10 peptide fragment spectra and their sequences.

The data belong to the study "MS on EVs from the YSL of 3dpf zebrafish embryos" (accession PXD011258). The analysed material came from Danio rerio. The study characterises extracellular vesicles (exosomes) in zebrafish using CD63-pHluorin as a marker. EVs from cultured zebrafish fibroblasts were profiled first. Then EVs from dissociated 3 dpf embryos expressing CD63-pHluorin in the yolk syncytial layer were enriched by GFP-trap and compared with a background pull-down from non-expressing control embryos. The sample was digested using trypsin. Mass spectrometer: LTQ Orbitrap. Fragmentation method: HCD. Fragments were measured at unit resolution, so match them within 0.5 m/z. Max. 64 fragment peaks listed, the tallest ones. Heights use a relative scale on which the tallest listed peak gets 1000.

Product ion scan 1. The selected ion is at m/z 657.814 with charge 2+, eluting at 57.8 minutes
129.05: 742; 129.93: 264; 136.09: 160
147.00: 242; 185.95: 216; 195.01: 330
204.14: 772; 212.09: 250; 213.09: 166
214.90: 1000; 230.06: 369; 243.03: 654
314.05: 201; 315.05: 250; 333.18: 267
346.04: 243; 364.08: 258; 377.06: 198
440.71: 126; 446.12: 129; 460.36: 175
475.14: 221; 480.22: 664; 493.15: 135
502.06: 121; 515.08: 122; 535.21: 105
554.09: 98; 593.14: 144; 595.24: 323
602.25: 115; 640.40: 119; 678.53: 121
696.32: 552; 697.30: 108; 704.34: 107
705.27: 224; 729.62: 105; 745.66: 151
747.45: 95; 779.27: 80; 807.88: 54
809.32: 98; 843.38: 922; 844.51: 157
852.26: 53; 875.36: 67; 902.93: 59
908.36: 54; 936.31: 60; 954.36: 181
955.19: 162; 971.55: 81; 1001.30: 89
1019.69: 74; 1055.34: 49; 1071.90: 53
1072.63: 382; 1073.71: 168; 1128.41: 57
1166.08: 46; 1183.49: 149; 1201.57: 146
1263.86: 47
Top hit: IETQFTDFEGK, probability 0.99
Observed mass: 1313.613 Da
Fragment ions:
m/z 147.00: y1 +K
m/z 204.14: y2 +G
m/z 333.18: y3 +E
m/z 480.22: y4 +F
m/z 595.24: y5 +D
m/z 696.32: y6 +T
m/z 843.38: y7 +F
m/z 971.55: y8 +Q
m/z 1072.63: y9 +T
m/z 1201.57: y10 +E
m/z 243.03: b2 +IE
m/z 129.05: y1-H2O
m/z 1055.34: y9-NH3
m/z 1183.49: y10-H2O
m/z 602.25: b5-NH3
m/z 697.30: y6 13C
m/z 844.51: y7 13C
m/z 1073.71: y9 13C

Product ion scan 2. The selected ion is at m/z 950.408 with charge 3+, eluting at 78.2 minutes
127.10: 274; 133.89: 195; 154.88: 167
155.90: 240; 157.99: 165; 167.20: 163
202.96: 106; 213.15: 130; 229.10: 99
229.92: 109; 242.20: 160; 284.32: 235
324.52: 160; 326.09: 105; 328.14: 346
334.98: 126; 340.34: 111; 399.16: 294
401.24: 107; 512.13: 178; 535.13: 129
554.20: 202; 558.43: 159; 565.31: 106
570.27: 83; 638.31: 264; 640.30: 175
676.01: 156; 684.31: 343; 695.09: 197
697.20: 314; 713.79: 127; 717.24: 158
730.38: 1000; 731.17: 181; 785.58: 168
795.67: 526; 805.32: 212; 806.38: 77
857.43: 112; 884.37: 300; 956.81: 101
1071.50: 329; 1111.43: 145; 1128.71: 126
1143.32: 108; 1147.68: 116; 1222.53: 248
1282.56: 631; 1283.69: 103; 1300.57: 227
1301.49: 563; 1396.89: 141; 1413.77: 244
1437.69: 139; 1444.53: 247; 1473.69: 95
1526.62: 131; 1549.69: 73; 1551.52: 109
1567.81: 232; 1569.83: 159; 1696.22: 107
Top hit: GDGGRDGDPGPEGDPGLTEC[Carbamidomethyl]DVMNYIR, probability 0.90
Observed mass: 2848.202 Da
Fragment ions:
m/z 565.31: y4
m/z 795.67: y6 +VM
m/z 1300.57: y10
m/z 1413.77: y11 +L
m/z 1567.81: y13 +PG
m/z 1396.89: y26++
m/z 558.43: b6
m/z 730.38: b8 +GD
m/z 884.37: b10 +PG
m/z 1282.56: b14
m/z 1549.69: b17 +PGL
m/z 1143.32: b23++
m/z 213.15: b3-NH3 or b5-H2O++
m/z 1283.69: b14 13C

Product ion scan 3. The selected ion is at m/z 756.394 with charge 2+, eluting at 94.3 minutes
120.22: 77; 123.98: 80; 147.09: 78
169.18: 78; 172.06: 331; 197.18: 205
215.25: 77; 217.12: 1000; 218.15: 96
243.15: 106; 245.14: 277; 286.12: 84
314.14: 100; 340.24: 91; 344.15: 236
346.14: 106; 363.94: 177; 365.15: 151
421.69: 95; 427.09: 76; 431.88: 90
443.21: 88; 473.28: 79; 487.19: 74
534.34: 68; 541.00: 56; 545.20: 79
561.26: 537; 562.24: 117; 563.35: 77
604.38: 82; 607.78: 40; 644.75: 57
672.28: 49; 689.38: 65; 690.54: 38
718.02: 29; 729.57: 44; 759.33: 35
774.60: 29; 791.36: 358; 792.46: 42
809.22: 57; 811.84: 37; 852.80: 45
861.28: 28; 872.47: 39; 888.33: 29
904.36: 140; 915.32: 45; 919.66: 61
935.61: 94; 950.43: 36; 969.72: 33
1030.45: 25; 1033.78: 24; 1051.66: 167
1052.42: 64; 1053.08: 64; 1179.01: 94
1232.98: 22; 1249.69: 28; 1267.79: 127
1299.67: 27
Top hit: MLSEFLTEPVFAK, probability 0.99
Observed mass: 1510.773 Da
Fragment ions:
m/z 147.09: y1 +K
m/z 218.15: y2 +A
m/z 365.15: y3 +F
m/z 561.26: y5 +PV
m/z 346.14: y6++ +E
m/z 791.36: y7 +T
m/z 904.36: y8 +L
m/z 1051.66: y9 +F
m/z 1267.79: y11 +SE
m/z 245.14: b2 +ML
m/z 672.28: y6-H2O
m/z 1249.69: y11-H2O
m/z 314.14: b3-H2O
m/z 443.21: b4-H2O
m/z 1030.45: b9-H2O
m/z 217.12: a2
m/z 562.24: y5 13C
m/z 792.46: y7 13C

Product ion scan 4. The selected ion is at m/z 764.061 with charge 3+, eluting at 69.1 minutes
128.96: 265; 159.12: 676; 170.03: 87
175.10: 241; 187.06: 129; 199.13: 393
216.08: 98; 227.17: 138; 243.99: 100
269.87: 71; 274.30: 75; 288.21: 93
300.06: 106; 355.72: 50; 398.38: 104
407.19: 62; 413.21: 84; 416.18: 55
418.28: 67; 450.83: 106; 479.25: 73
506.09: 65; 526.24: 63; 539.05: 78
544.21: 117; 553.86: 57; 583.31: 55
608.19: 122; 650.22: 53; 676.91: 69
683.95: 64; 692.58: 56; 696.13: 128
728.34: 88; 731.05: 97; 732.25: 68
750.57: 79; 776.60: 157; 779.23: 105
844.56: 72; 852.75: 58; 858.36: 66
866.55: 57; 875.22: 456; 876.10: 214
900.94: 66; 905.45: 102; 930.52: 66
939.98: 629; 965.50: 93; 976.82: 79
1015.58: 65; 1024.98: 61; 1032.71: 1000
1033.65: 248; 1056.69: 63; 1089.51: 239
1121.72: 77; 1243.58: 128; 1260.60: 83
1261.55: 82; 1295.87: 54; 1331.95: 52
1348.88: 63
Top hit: ILWESASLLRSEETKENER, probability 0.99
Observed mass: 2289.161 Da
Fragment ions:
m/z 175.10: y1 +R
m/z 418.28: y3 +NE
m/z 274.30: y4++ +E
m/z 776.60: y6 +TK
m/z 905.45: y7 +E
m/z 696.13: y11++
m/z 875.22: y15++
m/z 1032.71: y17++ +WE
m/z 1089.51: y18++ +L
m/z 227.17: b2 +IL
m/z 413.21: b3 +W
m/z 450.83: b8++
m/z 1260.60: y10-NH3
m/z 930.52: y16-H2O++
m/z 199.13: a2
m/z 159.12: imm W
m/z 1261.55: y10-NH3 13C

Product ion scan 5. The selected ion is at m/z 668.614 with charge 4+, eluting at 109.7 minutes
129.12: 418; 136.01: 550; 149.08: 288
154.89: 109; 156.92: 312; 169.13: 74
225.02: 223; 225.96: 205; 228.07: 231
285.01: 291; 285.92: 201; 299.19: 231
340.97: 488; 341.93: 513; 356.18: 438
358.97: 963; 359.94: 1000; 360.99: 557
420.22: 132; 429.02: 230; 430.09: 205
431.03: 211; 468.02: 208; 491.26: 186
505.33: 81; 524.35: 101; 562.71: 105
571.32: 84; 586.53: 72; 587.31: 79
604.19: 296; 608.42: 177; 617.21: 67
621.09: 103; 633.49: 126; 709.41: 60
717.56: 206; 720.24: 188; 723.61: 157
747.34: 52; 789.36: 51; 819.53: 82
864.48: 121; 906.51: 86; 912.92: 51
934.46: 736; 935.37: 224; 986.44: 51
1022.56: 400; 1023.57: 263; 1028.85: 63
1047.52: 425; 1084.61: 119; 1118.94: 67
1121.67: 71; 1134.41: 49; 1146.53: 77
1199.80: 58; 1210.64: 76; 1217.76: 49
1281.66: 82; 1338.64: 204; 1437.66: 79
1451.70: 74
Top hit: VGAYLPGAHEEVVDIVSAFILTDKK, probability 0.99
Observed mass: 2670.427 Da
Fragment ions:
m/z 491.26: y4
m/z 604.19: y5 +L
m/z 864.48: y7 +FI
m/z 1022.56: y9 +SA
m/z 1121.67: y10 +V
m/z 1084.61: y20++
m/z 723.61: y20+++
m/z 156.92: b2 +VG
m/z 228.07: b3 +A
m/z 562.71: b11++
m/z 1437.66: b14 +VVD
m/z 587.31: y5-NH3
m/z 129.12: a2 or y1-H2O
m/z 717.56: y6 or y20-H2O+++
m/z 136.01: imm Y
m/z 1023.57: y9 13C

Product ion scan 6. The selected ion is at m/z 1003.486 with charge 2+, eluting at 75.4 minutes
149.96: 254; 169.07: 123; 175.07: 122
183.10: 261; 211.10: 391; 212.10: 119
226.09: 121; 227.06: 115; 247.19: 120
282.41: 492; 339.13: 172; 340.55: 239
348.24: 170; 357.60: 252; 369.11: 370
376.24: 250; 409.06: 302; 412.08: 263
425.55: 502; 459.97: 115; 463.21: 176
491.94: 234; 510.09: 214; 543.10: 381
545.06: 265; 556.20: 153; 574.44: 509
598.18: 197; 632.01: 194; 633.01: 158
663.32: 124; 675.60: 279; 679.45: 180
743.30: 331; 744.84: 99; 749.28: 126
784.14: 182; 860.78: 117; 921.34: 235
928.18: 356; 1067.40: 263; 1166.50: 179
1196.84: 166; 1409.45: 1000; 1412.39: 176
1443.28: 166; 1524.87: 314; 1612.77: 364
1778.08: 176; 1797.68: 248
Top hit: LPAISDQDMNAYLAEQAR, probability 0.90
Observed mass: 2004.957 Da
Fragment ions:
m/z 175.07: y1 +R
m/z 574.44: y5
m/z 921.34: y8 +AYL
m/z 1166.50: y10 +MN
m/z 1409.45: y12 +QD
m/z 1524.87: y13 +D
m/z 211.10: b2 +LP
m/z 282.41: b3 +A
m/z 556.20: y5-H2O
m/z 1067.40: b10-H2O
m/z 183.10: a2

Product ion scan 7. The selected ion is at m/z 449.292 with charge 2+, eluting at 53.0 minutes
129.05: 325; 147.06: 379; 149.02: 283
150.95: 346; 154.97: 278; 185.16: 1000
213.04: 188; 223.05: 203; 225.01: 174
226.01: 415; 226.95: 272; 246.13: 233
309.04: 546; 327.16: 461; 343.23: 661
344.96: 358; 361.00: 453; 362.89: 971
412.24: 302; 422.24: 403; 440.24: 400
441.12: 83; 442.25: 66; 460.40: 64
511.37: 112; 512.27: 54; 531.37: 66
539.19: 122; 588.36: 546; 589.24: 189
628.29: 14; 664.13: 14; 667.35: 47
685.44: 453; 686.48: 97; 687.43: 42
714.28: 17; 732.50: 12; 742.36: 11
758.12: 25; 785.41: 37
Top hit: LVPGATIVK, probability 0.99
Observed mass: 896.569 Da
Fragment ions:
m/z 147.06: y1 +K
m/z 246.13: y2 +V
m/z 460.40: y4 +TI
m/z 531.37: y5 +A
m/z 588.36: y6 +G
m/z 685.44: y7 +P
m/z 343.23: y7++
m/z 213.04: b2 +LV
m/z 539.19: b6
m/z 129.05: y1-H2O
m/z 667.35: y7-H2O
m/z 185.16: a2
m/z 511.37: a6
m/z 440.24: p-H2O++
m/z 589.24: y6 13C
m/z 686.48: y7 13C

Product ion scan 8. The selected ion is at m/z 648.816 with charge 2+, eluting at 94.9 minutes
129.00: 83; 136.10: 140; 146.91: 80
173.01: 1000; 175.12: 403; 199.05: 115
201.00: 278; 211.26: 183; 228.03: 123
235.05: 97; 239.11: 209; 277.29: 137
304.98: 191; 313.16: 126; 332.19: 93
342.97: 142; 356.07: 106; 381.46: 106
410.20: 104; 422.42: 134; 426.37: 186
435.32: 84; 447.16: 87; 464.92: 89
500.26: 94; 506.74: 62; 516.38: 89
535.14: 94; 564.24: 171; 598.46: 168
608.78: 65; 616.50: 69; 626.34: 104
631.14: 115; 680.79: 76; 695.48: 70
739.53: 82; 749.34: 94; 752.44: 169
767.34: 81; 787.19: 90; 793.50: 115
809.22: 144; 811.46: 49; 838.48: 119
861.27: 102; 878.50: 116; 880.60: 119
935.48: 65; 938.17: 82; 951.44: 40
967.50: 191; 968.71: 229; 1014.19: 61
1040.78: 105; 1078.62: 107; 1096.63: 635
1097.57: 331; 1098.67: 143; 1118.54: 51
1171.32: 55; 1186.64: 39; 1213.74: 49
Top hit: SIESAMNELFR, probability 0.99
Observed mass: 1295.617 Da
Fragment ions:
m/z 175.12: y1 +R
m/z 435.32: y3 +LF
m/z 564.24: y4 +E
m/z 809.22: y6 +MN
m/z 880.60: y7 +A
m/z 967.50: y8 +S
m/z 1096.63: y9 +E
m/z 201.00: b2 +SI
m/z 173.01: a2
m/z 1097.57: y9 13C

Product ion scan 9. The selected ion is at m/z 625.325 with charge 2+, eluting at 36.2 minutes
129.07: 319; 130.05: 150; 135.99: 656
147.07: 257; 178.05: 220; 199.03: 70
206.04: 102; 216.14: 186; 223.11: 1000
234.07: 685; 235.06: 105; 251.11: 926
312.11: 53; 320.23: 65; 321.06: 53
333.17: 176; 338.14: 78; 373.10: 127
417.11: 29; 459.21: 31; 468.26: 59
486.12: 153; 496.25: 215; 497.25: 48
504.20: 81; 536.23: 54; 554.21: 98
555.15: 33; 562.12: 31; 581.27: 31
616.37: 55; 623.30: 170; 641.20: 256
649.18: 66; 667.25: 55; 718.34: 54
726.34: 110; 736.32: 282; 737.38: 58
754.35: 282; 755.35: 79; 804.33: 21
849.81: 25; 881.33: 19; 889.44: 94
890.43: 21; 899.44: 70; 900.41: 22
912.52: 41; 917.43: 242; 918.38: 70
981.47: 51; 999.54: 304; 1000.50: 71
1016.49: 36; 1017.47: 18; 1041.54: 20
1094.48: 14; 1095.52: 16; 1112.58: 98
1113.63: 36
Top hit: HLSSESIYVSK, probability 0.99
Observed mass: 1248.635 Da
Fragment ions:
m/z 147.07: y1 +K
m/z 234.07: y2 +S
m/z 333.17: y3 +V
m/z 496.25: y4 +Y
m/z 912.52: y8
m/z 999.54: y9 +S
m/z 1112.58: y10 +L
m/z 251.11: b2 +HL
m/z 338.14: b3 +S
m/z 554.21: b5 +SE
m/z 641.20: b6 +S
m/z 754.35: b7 +I
m/z 917.43: b8 +Y
m/z 459.21: b8++
m/z 1016.49: b9 +V
m/z 129.07: y1-H2O
m/z 216.14: y2-H2O
m/z 981.47: y9-H2O
m/z 1094.48: y10-H2O
m/z 1095.52: y10-NH3
m/z 320.23: b3-H2O
m/z 536.23: b5-H2O
m/z 623.30: b6-H2O
m/z 736.32: b7-H2O
m/z 899.44: b8-H2O
m/z 223.11: a2
m/z 726.34: a7
m/z 889.44: a8
m/z 616.37: p-H2O++
m/z 135.99: imm Y
m/z 497.25: y4 13C
m/z 555.15: b5 13C
m/z 737.38: b7-H2O 13C
m/z 755.35: b7 13C
m/z 918.38: b8 13C
m/z 1000.50: y9 13C
m/z 1017.47: b9 13C
m/z 1113.63: y10 13C

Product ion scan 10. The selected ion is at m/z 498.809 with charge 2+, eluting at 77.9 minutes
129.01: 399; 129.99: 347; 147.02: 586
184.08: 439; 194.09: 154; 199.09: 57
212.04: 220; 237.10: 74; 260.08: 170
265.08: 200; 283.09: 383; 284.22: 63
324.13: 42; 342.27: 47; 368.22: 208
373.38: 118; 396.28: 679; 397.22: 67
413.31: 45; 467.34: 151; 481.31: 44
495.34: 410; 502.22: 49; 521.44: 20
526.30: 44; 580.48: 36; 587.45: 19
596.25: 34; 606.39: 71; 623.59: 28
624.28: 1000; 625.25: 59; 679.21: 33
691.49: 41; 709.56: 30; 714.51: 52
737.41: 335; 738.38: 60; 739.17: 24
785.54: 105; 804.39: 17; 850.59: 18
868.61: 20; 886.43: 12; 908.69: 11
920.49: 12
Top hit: NPALDLLIK, probability 0.99
Observed mass: 995.603 Da
Fragment ions:
m/z 147.02: y1 +K
m/z 260.08: y2 +I
m/z 373.38: y3 +L
m/z 714.51: y6 +LDL
m/z 785.54: y7 +A
m/z 212.04: b2 +NP
m/z 283.09: b3 +A
m/z 396.28: b4 +L
m/z 624.28: b6 +DL
m/z 737.41: b7 +L
m/z 850.59: b8 +I
m/z 129.01: y1-H2O
m/z 194.09: b2-H2O
m/z 265.08: b3-H2O
m/z 606.39: b6-H2O
m/z 184.08: a2
m/z 368.22: a4
m/z 596.25: a6
m/z 397.22: b4 13C
m/z 625.25: b6 13C
m/z 738.38: b7 13C